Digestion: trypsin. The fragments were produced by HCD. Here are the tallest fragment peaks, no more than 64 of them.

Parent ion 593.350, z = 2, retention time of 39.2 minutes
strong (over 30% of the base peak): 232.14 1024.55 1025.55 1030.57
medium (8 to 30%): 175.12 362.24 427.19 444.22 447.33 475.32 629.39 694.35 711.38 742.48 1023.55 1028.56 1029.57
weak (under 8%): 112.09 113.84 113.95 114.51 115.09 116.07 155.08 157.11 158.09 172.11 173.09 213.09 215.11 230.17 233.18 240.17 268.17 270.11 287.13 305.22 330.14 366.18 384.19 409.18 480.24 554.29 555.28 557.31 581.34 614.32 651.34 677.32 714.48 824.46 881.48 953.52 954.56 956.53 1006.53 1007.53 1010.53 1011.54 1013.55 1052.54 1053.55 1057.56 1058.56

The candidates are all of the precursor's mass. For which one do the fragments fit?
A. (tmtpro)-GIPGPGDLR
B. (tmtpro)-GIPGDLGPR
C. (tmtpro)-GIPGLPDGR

Candidate C. Matching b and y ions: 8 for A, 8 for B and 12 for C.

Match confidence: confident, 99%
Peak identities: y1 at 175.12 | y2 at 232.14 | y4 at 444.22 | y5 at 557.31 | y6 at 614.32 | y7 at 711.38 | y8 at 824.46 | b1 at 362.24 | b2 at 475.32 | b4 at 629.39 | b5 at 742.48 | b7 at 954.56 | y1-H2O at 157.11 | y1-NH3 at 158.09 | y2-NH3 at 215.11 | y3-NH3 at 330.14 | y4-NH3 at 427.19 | y7-NH3 at 694.35 | a2 at 447.33 | a5 at 714.48 | internal PG at 155.08 | internal PD at 213.09 | internal IPG at 268.17 | internal PDG at 270.11 | internal PGLPD at 480.24 | Imm-R-NH3 at 112.09 | whole tag at 305.22